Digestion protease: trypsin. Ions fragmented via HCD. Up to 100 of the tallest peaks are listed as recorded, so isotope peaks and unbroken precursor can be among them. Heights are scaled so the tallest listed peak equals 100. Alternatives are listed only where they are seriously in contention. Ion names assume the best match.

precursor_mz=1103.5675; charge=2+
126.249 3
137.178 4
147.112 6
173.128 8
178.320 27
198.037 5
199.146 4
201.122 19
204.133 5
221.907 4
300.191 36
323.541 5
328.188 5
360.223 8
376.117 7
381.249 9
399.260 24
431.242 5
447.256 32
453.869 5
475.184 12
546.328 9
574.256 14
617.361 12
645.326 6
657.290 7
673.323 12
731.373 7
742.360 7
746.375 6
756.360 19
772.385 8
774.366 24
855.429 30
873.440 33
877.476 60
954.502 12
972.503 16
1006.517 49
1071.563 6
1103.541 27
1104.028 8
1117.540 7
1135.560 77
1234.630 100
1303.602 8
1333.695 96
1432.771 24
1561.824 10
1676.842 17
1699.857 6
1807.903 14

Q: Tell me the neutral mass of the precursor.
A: The value is 2205.120 Da, the product of (m/z − 1.00728) and 2.

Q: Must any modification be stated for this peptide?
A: Nope.

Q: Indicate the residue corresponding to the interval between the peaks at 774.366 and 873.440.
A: The distance between the peaks is 99.074, which fits the residue mass of valine (V), 99.068.

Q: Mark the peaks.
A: 147.11 y1 | 360.22 y3 | 447.26 y4 | 546.33 y5 | 617.36 y6 | 877.48 y8 | 1006.52 y9 | 1135.56 y10 | 1234.63 y11 | 1333.70 y12 | 1432.77 y13 | 1561.82 y14 | 1676.84 y15 | 201.12 b2 | 300.19 b3 | 399.26 b4 | 645.33 b6 | 774.37 b7 | 873.44 b8 | 972.50 b9 | 1071.56 b10 | 1117.54 y10-H2O | 381.25 b4-H2O | 756.36 b7-H2O | 855.43 b8-H2O | 954.50 b9-H2O | 173.13 a2 | 746.38 a7 | 199.15 internal VV | 328.19 internal EVV | 376.12 internal MDE | 475.18 internal VMDE

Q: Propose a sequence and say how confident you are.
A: SIVVMDEVVVEEPYAVSNVK, 99%